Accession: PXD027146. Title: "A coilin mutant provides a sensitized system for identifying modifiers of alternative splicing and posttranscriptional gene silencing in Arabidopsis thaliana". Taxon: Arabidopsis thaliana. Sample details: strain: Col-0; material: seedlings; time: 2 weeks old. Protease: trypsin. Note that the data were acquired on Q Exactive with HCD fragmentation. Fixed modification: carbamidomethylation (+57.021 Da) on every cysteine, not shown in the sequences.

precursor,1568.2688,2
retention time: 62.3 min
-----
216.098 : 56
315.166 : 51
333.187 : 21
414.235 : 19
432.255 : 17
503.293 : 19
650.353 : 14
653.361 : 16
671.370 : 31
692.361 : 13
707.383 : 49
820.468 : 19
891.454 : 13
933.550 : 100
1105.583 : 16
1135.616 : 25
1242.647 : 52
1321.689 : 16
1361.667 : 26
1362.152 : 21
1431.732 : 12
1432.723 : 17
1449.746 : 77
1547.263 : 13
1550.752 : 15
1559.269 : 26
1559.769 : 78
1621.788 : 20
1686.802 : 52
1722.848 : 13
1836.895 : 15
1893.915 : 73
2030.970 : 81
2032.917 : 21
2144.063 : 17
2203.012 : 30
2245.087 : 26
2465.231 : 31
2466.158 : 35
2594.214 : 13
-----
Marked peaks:
m/z 216.098: b2
m/z 315.166: b3
m/z 333.187: y3
m/z 414.235: b4
m/z 432.255: y4
m/z 503.293: y5
m/z 650.353: y6
m/z 653.361: b6-H2O
m/z 671.370: b6
m/z 707.383: y7
m/z 820.468: y8
m/z 891.454: b8
m/z 933.550: y9
m/z 1105.583: b10
m/z 1135.616: y11
m/z 1242.647: b11
m/z 1321.689: y12
m/z 1361.667: y25++
m/z 1431.732: y13-H2O
m/z 1432.723: y13-NH3
m/z 1449.746: y13
m/z 1559.269: precursor-H2O++
m/z 1559.769: precursor-NH3++
m/z 1621.788: y15
m/z 1686.802: b16
m/z 1722.848: y16
m/z 1836.895: y17
m/z 1893.915: y18
m/z 2030.970: y19
m/z 2144.063: y20
m/z 2203.012: b20
m/z 2245.087: y21
m/z 2594.214: y24
Peptide call: SQVVKEGYTIHGNTGDQWSDLLGFAVASR
Probability correct: 90%
Mods: none
Formula: C138H211N39O45
Monoisotopic mass: 3134.5421 Da
Error: -6.1 ppm
Cleavages seen: 22 of 28
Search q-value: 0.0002
Precursor neutral mass: 3134.523 Da